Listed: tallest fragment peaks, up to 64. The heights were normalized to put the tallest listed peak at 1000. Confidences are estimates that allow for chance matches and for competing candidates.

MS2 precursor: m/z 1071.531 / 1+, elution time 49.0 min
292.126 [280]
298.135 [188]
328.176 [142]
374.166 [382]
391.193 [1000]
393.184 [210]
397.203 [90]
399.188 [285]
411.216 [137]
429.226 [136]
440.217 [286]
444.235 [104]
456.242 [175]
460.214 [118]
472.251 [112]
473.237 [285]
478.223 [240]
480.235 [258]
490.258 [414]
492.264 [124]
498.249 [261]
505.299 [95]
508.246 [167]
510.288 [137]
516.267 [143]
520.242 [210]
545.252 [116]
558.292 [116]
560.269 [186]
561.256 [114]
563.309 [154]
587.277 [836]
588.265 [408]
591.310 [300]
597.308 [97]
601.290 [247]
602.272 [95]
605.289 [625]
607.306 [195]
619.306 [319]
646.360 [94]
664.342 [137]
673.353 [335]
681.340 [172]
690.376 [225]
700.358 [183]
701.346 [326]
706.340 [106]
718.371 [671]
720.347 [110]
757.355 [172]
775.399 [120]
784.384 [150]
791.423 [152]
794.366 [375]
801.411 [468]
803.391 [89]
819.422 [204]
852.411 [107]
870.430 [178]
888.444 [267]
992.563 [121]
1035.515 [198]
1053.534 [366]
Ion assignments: 292.126 -> b2 | 391.193 -> b3 | 429.226 -> int(VDLT) | 472.251 -> b4-H2O | 473.237 -> b4-NH3 | 490.258 -> b4 | 587.277 -> b5-H2O | 588.265 -> b5-NH3 | 605.289 -> b5 | 681.340 -> y6 | 690.376 -> a6 | 700.358 -> b6-H2O | 701.346 -> b6-NH3 | 718.371 -> b6 | 791.423 -> a7 | 801.411 -> b7-H2O | 819.422 -> b7 | 888.444 -> b8-H2O
Proposed peptide: QYVVDLTSF (confidence 99%)
Modified residues: none
Intensity explained: 45%
Bonds covered: 6 of 8
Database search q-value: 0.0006
Protein match: Cancer-related nucleoside-triphosphatase (NTPCR, Q9BSD7)
Residues: 80-88
Observed mass: 1070.524 Da
Residues whose order the peaks leave open: Q1-Y2, S8-F9

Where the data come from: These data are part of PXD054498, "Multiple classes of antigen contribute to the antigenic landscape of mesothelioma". Origin (species): Homo sapiens. Sample conditions: material: pleural effusion cells; clinical group: epithelioid malignant pleural mesothelioma; extract: HLA class I peptides (W6/32 immunoprecipitation). Which protease was used? None; the peptides were measured undigested. Measurements were performed with Bruker Daltonics timsTOF series as the instrument.